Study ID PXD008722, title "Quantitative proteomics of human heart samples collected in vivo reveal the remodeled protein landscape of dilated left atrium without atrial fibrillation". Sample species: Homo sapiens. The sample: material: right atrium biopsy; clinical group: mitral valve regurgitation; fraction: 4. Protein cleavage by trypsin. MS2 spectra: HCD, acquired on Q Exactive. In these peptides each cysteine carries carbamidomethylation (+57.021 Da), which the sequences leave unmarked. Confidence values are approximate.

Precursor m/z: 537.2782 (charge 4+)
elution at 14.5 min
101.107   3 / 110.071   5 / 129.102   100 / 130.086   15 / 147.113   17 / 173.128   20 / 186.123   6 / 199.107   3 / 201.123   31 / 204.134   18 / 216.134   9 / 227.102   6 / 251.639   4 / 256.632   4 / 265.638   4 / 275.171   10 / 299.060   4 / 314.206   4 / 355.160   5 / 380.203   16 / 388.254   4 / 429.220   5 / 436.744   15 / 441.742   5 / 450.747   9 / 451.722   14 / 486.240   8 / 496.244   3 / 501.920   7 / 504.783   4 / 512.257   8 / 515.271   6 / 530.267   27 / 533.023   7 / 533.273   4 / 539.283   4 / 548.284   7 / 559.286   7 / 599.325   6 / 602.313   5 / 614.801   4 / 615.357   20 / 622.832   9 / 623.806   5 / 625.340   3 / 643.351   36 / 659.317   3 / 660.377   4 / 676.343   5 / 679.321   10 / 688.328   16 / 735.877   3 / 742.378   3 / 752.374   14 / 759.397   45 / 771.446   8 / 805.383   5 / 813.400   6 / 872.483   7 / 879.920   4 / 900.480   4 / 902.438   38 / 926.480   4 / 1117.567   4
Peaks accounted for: 147.11 y1, 204.13 y2, 275.17 y3, 388.25 y4, 548.28 y5, 676.34 y6, 805.38 y7, 902.44 y8, 451.72 y8^2, 1117.57 y10, 559.29 y10^2, 623.81 y11^2, 688.33 y12^2, 752.37 y13^2, 501.92 y13^3, 429.22 b4, 530.27 b5, 265.64 b5^2, 643.35 b6, 771.45 b7, 900.48 b8, 450.75 b8^2, 515.27 b9^2, 622.83 b11^2, 735.88 b13^2, 879.92 b15^2, 129.10 y1-18, 130.09 y1-17, 186.12 y2-18, 659.32 y6-17, 614.80 y11-18^2, 679.32 y12-18^2, 512.26 b5-18, 256.63 b5-18^2, 625.34 b6-18, 441.74 b8-18^2, 615.36 a6, 533.02 precursor-17^4, 199.11 int(PE-28), 216.13 int(SK), 227.10 int(PE), 355.16 int(PEQ), 101.11 immonium K, 533.27 precursor-17^4+i
Ranked matches: {"GRNTTIKEESKPEQCLAGK": 0.99}
Molecular formula: C88H152N28O32S | Theoretical neutral mass: 2145.0848 Da | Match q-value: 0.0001 | From protein: Phosphatidate phosphatase LPIN1 (LPIN1, Q14693) | Precursor neutral mass: 2145.084 Da | Order not shown by the fragments: G1-T4, S10-K11